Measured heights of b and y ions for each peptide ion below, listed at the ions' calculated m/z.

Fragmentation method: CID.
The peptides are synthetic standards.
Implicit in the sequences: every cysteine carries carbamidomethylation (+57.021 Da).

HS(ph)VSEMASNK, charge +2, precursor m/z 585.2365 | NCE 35
261.156(310) "y2"
275.636(60) "y5(2+)"
305.065(410) "b2"
310.607(20) "b5(2+)"
340.158(40) "y6(2+)"
348.188(500) "y3"
376.128(100) "b6(2+)"
383.674(100) "y7(2+)"
404.133(140) "b3"
411.646(120) "b7(2+)"
419.225(450) "y4"
433.208(150) "y8(2+)"
455.162(340) "b8(2+)"
491.165(540) "b4"
512.184(500) "b9(2+)"
516.707(110) "y9(2+)"
550.265(1000) "y5"
620.208(420) "b5"
679.308(240) "y6"
751.248(270) "b6"
766.340(770) "y7"
822.285(410) "b7"
865.408(940) "y8"
909.317(160) "b8"
1023.360(170) "b9"
1032.407(640) "y9"

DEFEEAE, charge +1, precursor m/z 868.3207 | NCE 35
348.140(10) "y3"
392.145(30) "b3"
477.183(50) "y4"
521.188(90) "b4"
624.251(90) "y5"
650.230(640) "b5"
721.268(1000) "b6"
753.294(20) "y6"

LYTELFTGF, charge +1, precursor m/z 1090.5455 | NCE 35
324.155(18) "y3"
378.202(36) "b3"
471.224(127) "y4"
507.245(200) "b4"
584.308(200) "y5"
620.329(455) "b5"
713.350(91) "y6"
767.397(1000) "b6"
814.398(255) "y7"
868.445(800) "b7"
925.467(873) "b8"

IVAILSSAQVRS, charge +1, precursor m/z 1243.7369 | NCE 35
397.281(50) "b4"
489.278(30) "y4"
510.365(40) "b5"
560.315(60) "y5"
597.397(40) "b6"
647.347(40) "y6"
734.379(100) "y7"
755.466(70) "b8"
847.463(60) "y8"
883.525(70) "b9"
960.547(60) "y9"
982.593(90) "b10"
1031.584(70) "y10"
1130.653(10) "y11"
1138.694(1000) "b11"

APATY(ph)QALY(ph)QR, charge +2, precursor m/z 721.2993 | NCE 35
240.134(20) "b3"
303.178(90) "y2"
341.182(30) "b4"
546.207(480) "y3"
551.212(20) "y7(2+)"
584.212(60) "b5"
601.736(60) "y8(2+)"
637.254(120) "y9(2+)"
659.291(250) "y4"
685.781(460) "y10(2+)"
712.270(1000) "b6"
730.328(230) "y5"
783.307(80) "b7"
858.387(20) "y6"
896.391(160) "b8"
1101.417(120) "y7"
1139.421(70) "b9"
1202.464(170) "y8"
1267.480(40) "b10"
1273.501(80) "y9"

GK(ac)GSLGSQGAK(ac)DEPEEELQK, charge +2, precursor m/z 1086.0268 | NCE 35
372.188(10) "b4"
388.255(40) "y3"
485.272(60) "b5"
517.298(90) "y4"
542.293(30) "b6"
629.325(30) "b7"
646.341(90) "y5"
707.838(10) "y12(2+)"
757.384(70) "b8"
771.868(10) "y13(2+)"
775.383(40) "y6"
814.405(20) "b9"
815.384(30) "y14(2+)"
843.894(20) "y15(2+)"
872.436(1000) "y7"
885.442(60) "b10"
892.403(10) "b17(2+)"
900.437(110) "y16(2+)"
943.953(80) "y17(2+)"
972.463(320) "y18(2+)"
1001.479(540) "y8"
1012.974(20) "b19(2+)"
1055.548(150) "b11"
1057.516(30) "y19(2+)"
1116.505(500) "y9"
1170.575(360) "b12"
1286.611(430) "y10"
1299.618(360) "b13"
1357.648(130) "y11"
1396.670(30) "b14"
1414.670(580) "y12"
1525.713(220) "b15"
1542.728(80) "y13"
1629.760(160) "y14"
1654.755(60) "b16"
1686.782(330) "y15"
1783.798(60) "b17"
1799.866(40) "y16"
1896.882(70) "b18"
1943.919(30) "y18"

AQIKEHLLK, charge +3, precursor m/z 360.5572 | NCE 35
130.602(20) "y2(2+)"
147.113(30) "y1"
200.103(160) "b2"
255.674(20) "y4(2+)"
260.197(30) "y2"
313.187(20) "b3"
354.195(30) "b6(2+)"
373.281(50) "y3"
384.242(90) "y6(2+)"
410.737(30) "b7(2+)"
441.282(1000) "b4"
467.279(30) "b8(2+)"
504.814(40) "y8(2+)"
510.340(50) "y4"
639.382(60) "y5"

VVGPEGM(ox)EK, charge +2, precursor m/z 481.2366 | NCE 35
199.144(250) "b2"
256.166(50) "b3"
353.657(50) "y6(2+)"
382.168(450) "y7(2+)"
431.702(100) "y8(2+)"
706.308(90) "y6"
763.329(1000) "y7"
862.398(20) "y8"

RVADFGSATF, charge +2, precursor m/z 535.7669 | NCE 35
166.086(110) "y1"
267.134(260) "y2"
327.214(20) "b3"
338.171(30) "y3"
402.704(70) "b8(2+)"
425.203(10) "y4"
442.241(60) "b4"
453.227(1000) "b9(2+)"
482.225(30) "y5"
589.309(50) "b5"
629.293(50) "y6"
646.331(30) "b6"
733.363(100) "b7"
744.320(20) "y7"
804.400(460) "b8"
905.448(350) "b9"

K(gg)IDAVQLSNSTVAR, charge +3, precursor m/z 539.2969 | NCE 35
173.116(20) "y3(2+)"
175.119(20) "y1"
246.156(90) "y2"
271.650(20) "b4(2+)"
321.184(40) "b5(2+)"
324.177(40) "y6(2+)"
345.224(100) "y3"
356.229(50) "b2"
367.693(50) "y7(2+)"
385.214(310) "b6(2+)"
424.235(190) "y8(2+)"
441.756(420) "b7(2+)"
446.272(140) "y4"
471.256(150) "b3"
485.272(1000) "b8(2+)"
488.265(100) "y9(2+)"
533.304(620) "y5"
573.317(50) "y11(2+)"
585.809(170) "b10(2+)"
630.831(80) "y12(2+)"
636.333(110) "b11(2+)"
641.362(210) "b5"
647.347(790) "y6"
685.867(90) "b12(2+)"
687.373(240) "y13(2+)"
721.386(140) "b13(2+)"
734.379(310) "y7"
769.420(240) "b6"
847.463(110) "y8"
882.504(40) "b7"
969.536(20) "b8"

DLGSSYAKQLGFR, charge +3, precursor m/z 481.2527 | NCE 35
229.118(70) "b2"
379.209(50) "y3"
492.293(30) "y4"
532.275(20) "b10(2+)"
535.293(30) "y9(2+)"
578.809(20) "y10(2+)"
607.320(1000) "y11(2+)"

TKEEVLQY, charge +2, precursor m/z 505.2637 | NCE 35
182.081(450) "y1"
230.150(140) "b2"
294.155(20) "b5(2+)"
310.140(260) "y2"
350.697(20) "b6(2+)"
359.193(50) "b3"
414.727(370) "b7(2+)"
423.224(520) "y3"
488.235(280) "b4"
522.292(110) "y4"
587.304(630) "b5"
651.335(20) "y5"
700.388(550) "b6"
780.377(230) "y6"
828.446(1000) "b7"

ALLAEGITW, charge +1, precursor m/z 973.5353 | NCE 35
298.213(20) "b3"
306.145(30) "y2"
369.250(20) "b4"
476.250(20) "y4"
498.292(70) "b5"
555.314(330) "b6"
605.293(100) "y5"
668.398(1000) "b7"
676.330(110) "y6"
769.445(700) "b8"
789.414(80) "y7"